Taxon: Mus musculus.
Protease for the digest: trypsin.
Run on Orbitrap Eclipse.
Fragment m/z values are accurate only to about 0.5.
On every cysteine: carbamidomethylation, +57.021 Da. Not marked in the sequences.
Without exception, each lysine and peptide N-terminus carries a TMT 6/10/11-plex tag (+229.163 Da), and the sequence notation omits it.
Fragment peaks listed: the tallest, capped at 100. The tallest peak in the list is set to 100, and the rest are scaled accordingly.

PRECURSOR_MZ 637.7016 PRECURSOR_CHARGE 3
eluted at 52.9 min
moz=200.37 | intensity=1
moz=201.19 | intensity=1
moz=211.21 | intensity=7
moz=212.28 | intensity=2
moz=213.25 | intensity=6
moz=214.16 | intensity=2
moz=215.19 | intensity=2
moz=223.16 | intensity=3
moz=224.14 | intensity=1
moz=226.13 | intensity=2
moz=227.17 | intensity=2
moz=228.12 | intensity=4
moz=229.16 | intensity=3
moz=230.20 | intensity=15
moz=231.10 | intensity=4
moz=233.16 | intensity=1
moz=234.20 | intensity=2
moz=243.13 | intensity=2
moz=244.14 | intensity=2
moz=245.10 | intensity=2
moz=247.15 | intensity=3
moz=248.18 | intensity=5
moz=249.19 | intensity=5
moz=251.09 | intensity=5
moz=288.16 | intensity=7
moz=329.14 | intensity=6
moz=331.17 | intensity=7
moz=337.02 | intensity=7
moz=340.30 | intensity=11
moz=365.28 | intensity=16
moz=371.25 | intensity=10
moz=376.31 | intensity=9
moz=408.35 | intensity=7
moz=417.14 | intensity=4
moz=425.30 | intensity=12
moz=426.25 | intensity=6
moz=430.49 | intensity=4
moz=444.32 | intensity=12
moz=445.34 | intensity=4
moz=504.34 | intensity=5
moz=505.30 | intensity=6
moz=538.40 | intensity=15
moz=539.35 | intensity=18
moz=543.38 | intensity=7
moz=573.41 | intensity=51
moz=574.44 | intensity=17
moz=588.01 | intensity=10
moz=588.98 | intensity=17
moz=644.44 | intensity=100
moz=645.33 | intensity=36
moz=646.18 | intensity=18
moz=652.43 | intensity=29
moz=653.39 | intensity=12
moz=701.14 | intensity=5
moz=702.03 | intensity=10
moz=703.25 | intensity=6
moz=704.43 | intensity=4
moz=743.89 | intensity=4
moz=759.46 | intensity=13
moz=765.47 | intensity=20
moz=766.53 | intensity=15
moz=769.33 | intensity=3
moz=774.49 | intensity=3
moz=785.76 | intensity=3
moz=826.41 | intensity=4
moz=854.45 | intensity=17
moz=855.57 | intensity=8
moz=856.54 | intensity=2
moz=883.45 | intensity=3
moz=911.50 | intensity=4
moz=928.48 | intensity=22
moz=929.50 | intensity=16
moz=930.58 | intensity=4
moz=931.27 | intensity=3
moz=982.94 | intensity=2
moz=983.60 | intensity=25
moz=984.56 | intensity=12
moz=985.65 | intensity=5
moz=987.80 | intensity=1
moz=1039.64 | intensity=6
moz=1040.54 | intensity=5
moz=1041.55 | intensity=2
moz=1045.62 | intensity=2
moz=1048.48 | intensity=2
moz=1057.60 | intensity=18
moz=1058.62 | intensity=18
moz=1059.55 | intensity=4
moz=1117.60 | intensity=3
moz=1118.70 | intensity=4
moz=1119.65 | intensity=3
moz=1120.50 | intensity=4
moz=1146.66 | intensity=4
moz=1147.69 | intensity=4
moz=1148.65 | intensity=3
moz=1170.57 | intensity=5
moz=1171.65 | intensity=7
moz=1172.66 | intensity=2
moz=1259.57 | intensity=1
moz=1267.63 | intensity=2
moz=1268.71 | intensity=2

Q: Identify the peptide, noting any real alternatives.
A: TLEAPLEYINLHIR (99%)

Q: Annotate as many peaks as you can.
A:
- y2, 288.16
- y3, 425.30
- y4, 538.40
- y5, 652.43
- y6, 765.47
- y7, 928.48
- y8, 1057.60
- b1, 331.17
- b2, 444.32
- b3, 573.41
- b4, 644.44
- b5(2+), 371.25
- b6, 854.45
- b7, 983.60
- b8, 1146.66
- y7-NH3, 911.50
- y8-H2O, 1039.64
- b2 isotope, 445.34
- b3 isotope, 574.44
- b4 isotope, 645.33
- y5 isotope, 653.39
- b6 isotope, 855.57
- y7 isotope, 929.50
- b7 isotope, 984.56

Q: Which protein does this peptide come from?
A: Sucrase-isomaltase, intestinal (Mgam, A0A571BF69), residues 3462 to 3475.

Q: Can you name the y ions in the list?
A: y2, y3, y4, y5, y6, y7 and y8.